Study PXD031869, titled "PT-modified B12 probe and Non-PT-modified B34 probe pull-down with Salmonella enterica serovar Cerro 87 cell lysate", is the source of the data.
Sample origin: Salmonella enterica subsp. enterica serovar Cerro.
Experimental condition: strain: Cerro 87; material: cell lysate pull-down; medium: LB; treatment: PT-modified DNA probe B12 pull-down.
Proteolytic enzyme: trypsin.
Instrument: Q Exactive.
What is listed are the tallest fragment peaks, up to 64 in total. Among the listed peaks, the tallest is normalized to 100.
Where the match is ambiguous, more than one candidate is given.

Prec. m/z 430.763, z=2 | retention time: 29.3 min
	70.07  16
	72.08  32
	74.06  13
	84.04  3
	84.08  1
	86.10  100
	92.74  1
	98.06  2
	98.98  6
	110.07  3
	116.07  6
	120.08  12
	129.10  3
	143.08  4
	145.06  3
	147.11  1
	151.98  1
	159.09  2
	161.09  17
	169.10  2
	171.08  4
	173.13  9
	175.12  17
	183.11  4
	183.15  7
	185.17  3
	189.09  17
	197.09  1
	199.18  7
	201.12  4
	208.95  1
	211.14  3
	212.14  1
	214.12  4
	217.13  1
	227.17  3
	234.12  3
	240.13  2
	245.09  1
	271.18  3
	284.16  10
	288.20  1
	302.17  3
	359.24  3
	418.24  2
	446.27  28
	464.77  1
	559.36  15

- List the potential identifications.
  TSILSAIR
Est. probability: 0.99

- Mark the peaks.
  86.10 [immonium L/I]; 446.27 [y4]; 175.12 [y1]; 161.09 [a2]; 189.09 [b2]; 559.36 [y5]; 74.06 [a1]; 284.16 [b3-H2O]; 173.13 [int(SI-CO)]; 199.18 [int(IL-CO)]; 171.08 [b2-H2O]; 201.12 [int(SI)]; 183.11 [int(SI-H2O)]; 271.18 [y2-NH3]; 227.17 [int(IL)]; 359.24 [y3]; 302.17 [b3]; 288.20 [y2]

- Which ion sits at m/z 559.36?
  At m/z 559.36 the ion is y5, which denotes the last 5 residues (LSAIR), charge 1+.

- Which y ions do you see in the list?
  y1, y2, y3, y4 and y5.